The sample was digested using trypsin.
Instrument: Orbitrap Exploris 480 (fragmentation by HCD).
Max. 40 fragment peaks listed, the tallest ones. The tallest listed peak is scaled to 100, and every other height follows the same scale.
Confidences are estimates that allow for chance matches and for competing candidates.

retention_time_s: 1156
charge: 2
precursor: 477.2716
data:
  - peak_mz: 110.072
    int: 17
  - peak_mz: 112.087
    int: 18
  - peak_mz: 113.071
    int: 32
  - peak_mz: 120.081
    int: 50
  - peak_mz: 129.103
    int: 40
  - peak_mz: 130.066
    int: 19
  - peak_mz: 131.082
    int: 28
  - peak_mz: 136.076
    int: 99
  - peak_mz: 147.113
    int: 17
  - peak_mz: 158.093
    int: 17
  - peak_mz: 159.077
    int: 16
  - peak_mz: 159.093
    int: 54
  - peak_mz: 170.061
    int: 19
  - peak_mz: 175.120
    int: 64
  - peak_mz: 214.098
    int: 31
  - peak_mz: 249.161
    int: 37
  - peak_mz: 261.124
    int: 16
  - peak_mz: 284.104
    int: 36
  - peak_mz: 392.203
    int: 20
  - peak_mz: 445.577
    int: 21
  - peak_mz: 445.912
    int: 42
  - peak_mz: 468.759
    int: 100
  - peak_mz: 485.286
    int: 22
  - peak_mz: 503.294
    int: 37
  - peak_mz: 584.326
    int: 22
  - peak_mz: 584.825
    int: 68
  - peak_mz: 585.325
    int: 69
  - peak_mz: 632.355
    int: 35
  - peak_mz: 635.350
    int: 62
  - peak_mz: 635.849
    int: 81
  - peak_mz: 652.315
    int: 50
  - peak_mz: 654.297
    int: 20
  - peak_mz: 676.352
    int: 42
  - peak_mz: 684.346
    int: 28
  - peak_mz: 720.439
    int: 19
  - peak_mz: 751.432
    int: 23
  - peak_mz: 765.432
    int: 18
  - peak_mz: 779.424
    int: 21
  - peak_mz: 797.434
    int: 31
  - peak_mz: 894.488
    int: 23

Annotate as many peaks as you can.
175.12 = y1 +R; 684.35 = y5; 797.43 = y6 +I; 485.29 = b4; 632.36 = b5 +F; 779.42 = b6 +F; 158.09 = y1-NH3; 751.43 = a6; 468.76 = precursor-NH3++; 112.09 = Imm-R-NH3; 120.08 = Imm-F

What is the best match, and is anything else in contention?
- RISQFFR [firm, 99%]

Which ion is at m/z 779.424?
m/z 779.424 = b6; the first 6 residues (RISQFF), charge 1+.

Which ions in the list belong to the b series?
b4, b5 and b6.

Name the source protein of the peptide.
Glycine--tRNA ligase (glyS, Q6M0Q7, Methanococcus maripaludis), residues 173 to 179.

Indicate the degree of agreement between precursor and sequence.
Error +4.6 ppm vs. calculated m/z 477.2694.